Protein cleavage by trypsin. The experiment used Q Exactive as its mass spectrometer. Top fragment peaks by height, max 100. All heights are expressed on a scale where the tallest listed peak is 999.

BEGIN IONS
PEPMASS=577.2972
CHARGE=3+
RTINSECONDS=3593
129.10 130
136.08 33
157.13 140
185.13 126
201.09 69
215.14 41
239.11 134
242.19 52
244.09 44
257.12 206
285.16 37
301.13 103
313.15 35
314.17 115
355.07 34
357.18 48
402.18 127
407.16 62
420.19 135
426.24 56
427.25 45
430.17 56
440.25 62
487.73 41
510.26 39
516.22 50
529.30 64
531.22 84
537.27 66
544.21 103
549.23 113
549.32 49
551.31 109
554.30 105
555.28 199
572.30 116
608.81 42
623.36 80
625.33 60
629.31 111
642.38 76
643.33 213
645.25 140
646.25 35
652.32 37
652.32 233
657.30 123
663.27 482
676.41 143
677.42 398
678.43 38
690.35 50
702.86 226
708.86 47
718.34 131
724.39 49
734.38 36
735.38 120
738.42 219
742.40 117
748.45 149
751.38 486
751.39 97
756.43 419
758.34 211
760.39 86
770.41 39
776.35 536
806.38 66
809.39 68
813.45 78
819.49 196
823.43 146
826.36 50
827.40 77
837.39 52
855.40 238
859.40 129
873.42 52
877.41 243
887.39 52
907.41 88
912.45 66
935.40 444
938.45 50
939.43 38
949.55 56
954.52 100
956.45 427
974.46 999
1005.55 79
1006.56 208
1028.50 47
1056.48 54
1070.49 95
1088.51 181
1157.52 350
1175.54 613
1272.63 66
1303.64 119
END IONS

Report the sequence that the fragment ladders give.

Precursor record: m/z 577.2972 | charge 3+ | neutral mass 1728.870 Da.

y series | from C-terminus | start H2O + H+ (19.018):
y2 257.12: +238.10 = a gap (could be H + T, in either order)
y3 420.19: +163.07 = Y
y4 549.23: +129.04 = E
y5 663.27: +114.04 = N
y6 776.35: +113.08 = L/I
y7 877.41: +101.06 = T
y8 974.46: +97.05 = P
y9 1088.51: +114.05 = N
y10 1175.54: +87.03 = S
y11 1303.64: +128.10 = K
Gap between the last y ion and the whole peptide (MH+): 426.24 = an unassigned stretch

We read the b series from the N-terminus, starting from a proton (1.007):
b2 185.13: +184.12 = a gap (could be A + L/I, in either order)
b3 314.17: +129.04 = E
b4 427.25: +113.08 = L/I
b6 642.38: +215.13 = a gap (could be K + S, in either order)
b7 756.43: +114.05 = N
b9 954.52: +198.09 = a gap (could be P + T, in either order)

Together the steps give [184.12]ELKSNPTLNEY[238.10], with each open stretch written as its mass. L is written for L/I.

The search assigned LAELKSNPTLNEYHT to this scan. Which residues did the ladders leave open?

184.12 Da is LA, whose residues add up to 184.121.
238.10 Da is HT, whose residues add up to 238.107.
The peptide's calculated mass is 1728.868 Da.

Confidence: secure, 99%
Peak labels: 136.08 (imm. Y) | 157.13 (a_2) | 185.13 (b_2) | 201.09 (internal AE) | 215.14 (internal TL) | 239.11 (y_2-H2O) | 242.19 (internal LK) | 244.09 (internal NE) | 257.12 (y_2) | 301.13 (internal YH) | 313.15 (internal NPT) | 314.17 (b_3) | 357.18 (internal LNE) | 402.18 (y_3-H2O) | 407.16 (internal NEY) | 420.19 (y_3) | 426.24 (internal NPTL) | 427.25 (b_4) | 430.17 (internal EYH) | 487.73 (y_8++) | 531.22 (y_4-H2O) | 544.21 (internal NEYH) | 549.23 (y_4) | 555.28 (internal PTLNE) | 642.38 (b_6) | 646.25 (y_5-NH3) | 652.32 (y_11++) | 663.27 (y_5) | 708.86 (y_12++) | 718.34 (internal PTLNEY) | 738.42 (b_7-H2O) | 756.43 (b_7) | 758.34 (y_6-H2O) | 776.35 (y_6) | 859.40 (y_7-H2O) | 877.41 (y_7) | 954.52 (b_9) | 956.45 (y_8-H2O) | 974.46 (y_8) | 1070.49 (y_9-H2O) | 1088.51 (y_9) | 1157.52 (y_10-H2O) | 1175.54 (y_10) | 1303.64 (y_11)